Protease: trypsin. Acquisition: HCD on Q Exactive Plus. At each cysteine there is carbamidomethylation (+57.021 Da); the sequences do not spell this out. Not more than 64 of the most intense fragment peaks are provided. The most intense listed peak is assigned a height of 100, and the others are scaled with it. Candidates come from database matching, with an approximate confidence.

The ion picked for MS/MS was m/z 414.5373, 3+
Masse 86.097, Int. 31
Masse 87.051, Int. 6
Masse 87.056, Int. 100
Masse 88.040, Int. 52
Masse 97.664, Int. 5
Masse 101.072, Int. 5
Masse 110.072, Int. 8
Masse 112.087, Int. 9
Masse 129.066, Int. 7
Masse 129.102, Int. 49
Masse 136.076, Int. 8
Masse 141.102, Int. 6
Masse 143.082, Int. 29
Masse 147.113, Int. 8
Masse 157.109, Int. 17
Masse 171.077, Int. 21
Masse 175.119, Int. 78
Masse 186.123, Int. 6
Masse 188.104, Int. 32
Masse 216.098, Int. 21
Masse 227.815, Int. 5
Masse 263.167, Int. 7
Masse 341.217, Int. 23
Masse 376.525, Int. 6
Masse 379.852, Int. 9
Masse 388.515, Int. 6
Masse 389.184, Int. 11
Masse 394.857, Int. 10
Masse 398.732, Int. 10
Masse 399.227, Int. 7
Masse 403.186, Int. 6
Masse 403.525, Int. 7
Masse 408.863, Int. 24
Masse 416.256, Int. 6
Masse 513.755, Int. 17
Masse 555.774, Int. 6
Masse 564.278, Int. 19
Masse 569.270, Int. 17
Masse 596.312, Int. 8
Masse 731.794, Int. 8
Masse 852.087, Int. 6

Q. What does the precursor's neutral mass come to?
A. With 1.00728 as the proton mass, (m/z − 1.00728) × 3 = 1240.590 Da.

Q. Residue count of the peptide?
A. It has 10 residues.

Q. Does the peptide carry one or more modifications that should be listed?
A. No, there is none to report.

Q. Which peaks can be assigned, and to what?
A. 175.119 is y1 +R, 263.167 is y4 2+ +PPR, 341.217 is y5 2+ +R, 398.732 is y6 2+ +D, 513.755 is y8 2+ +DD, 564.278 is y9 2+ +T, 376.525 is y9 3+, 216.098 is b2 +NT, 157.109 is y1-H2O, 555.774 is y9-NH3 2+, 87.056 is a1, 188.104 is a2, 408.863 is precursor-NH3 3+, 88.040 is imm(D), 112.087 is imm(R-NH3)

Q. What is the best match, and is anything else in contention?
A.
1) NTDDDRPPRR (prob. 99%)